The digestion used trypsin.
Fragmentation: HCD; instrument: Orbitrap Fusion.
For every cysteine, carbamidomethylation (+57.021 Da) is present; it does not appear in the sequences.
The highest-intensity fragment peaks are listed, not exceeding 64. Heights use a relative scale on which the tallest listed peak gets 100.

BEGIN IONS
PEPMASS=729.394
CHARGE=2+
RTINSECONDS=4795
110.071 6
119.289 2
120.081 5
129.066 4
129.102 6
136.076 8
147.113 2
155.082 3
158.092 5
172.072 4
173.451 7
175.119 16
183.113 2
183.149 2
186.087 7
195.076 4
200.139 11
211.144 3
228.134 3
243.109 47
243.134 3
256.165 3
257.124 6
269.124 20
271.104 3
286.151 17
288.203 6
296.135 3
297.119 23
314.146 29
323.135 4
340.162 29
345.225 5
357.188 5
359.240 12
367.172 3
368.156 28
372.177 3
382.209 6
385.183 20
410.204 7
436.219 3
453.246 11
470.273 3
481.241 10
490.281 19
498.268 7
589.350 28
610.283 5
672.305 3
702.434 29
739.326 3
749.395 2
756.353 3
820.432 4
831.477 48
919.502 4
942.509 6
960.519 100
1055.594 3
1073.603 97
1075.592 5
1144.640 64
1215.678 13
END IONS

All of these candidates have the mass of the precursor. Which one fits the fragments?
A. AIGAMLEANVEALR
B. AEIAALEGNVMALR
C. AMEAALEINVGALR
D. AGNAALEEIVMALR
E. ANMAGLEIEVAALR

D, which is AGNAALEEIVMALR. How many b and y ions does each candidate match? 3 for A, 5 for B, 3 for C, 17 for D and 4 for E.

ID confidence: 0.99
Annotated peaks:
m/z 960.519: y8
m/z 1073.603: y9
m/z 1144.640: y10
m/z 831.477: y7
m/z 243.109: b3
m/z 702.434: y6
m/z 314.146: b4
m/z 589.350: y5
m/z 368.156: b5-NH3
m/z 297.119: b4-NH3
m/z 385.183: b5
m/z 490.281: y4
m/z 286.151: a4
m/z 175.119: y1
m/z 1215.678: y11
m/z 359.240: y3
m/z 481.241: b6-NH3
m/z 186.087: int. NA
m/z 498.268: b6
m/z 288.203: y2
m/z 942.509: y8-H2O
m/z 257.124: int. NAA
m/z 357.188: a5
m/z 158.092: y1-NH3
m/z 610.283: b7-NH3
m/z 129.066: b2
m/z 172.072: int. GN
m/z 756.353: b8
m/z 739.326: b8-NH3
m/z 1055.594: y9-H2O
m/z 243.134: int. LE
m/z 470.273: a6
m/z 256.165: int. AAL
m/z 372.177: int. LEE
m/z 367.172: b5-H2O
m/z 296.135: b4-H2O